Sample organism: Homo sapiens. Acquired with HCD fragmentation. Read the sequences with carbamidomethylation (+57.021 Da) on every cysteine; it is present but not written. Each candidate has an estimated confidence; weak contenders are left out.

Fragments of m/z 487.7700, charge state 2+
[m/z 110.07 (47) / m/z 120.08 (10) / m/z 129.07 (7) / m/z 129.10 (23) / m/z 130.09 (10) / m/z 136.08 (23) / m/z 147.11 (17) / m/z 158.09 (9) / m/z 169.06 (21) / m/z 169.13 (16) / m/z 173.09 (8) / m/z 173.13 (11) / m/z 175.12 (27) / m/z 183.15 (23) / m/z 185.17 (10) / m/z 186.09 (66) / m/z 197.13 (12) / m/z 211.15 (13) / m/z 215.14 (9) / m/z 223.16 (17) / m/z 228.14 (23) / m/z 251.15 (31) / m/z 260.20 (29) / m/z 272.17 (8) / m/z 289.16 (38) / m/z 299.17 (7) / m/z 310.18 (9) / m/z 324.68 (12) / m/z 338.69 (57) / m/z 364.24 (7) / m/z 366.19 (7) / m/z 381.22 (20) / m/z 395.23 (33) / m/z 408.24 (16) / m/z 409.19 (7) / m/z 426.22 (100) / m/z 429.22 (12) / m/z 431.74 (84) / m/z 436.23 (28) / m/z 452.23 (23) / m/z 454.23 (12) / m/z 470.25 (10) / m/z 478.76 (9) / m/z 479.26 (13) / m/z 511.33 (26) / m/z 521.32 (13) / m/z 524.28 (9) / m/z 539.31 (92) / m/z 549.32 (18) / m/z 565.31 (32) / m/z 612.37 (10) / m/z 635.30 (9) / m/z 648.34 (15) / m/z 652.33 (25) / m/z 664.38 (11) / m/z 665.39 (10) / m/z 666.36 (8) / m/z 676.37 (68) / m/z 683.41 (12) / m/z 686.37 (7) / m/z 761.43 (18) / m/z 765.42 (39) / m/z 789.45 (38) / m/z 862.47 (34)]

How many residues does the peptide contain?
The peptide has 9 residues.

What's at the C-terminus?
R (arginine).

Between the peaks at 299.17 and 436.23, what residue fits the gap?
The gap equals 137.06 and corresponds to histidine (H), which has a residue mass of 137.06.

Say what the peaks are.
[(175.12, "y1 +R"), (289.16, "y3 +GG"), (426.22, "y4 +H"), (539.31, "y5 +L"), (676.37, "y6 +H"), (338.69, "y6^2+"), (789.45, "y7 +L"), (395.23, "y7^2+"), (186.09, "b2 +GQ"), (299.17, "b3 +L"), (436.23, "b4 +H"), (549.32, "b5 +L"), (409.19, "y4-NH3"), (169.06, "b2-NH3"), (158.09, "a2"), (408.24, "a4"), (521.32, "a5"), (478.76, "parent-H2O^2+"), (479.26, "parent-NH3^2+"), (223.16, "internal LH-CO"), (251.15, "internal LH"), (364.24, "internal LHL"), (110.07, "imm H")]

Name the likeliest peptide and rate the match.
GQLHLHGGR (0.99)

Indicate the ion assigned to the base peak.
m/z 426.22 is y4: the last 4 residues (HGGR), charge 1+.

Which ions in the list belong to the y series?
y1, y3, y4, y5, y6 and y7.

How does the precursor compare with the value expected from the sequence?
Calculated m/z: 487.7676; error: +5.0 ppm.